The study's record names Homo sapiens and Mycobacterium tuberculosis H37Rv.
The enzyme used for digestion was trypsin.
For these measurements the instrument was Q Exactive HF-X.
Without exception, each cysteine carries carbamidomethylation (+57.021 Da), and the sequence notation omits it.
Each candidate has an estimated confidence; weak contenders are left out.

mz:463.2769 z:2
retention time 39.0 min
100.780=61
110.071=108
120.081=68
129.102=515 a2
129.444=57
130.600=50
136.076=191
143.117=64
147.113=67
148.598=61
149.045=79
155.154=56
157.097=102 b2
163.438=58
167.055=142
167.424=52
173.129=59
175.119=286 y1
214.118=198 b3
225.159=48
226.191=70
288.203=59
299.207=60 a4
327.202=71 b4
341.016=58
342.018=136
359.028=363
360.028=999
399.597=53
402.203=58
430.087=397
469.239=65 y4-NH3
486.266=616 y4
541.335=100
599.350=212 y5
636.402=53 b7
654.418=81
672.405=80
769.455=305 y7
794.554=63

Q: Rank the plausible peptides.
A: GVGLIPVDR
ID confidence: 99%
Other candidates: none in contention

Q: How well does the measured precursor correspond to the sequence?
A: The m/z should be 463.2769 in theory, so the error is 0.0 ppm.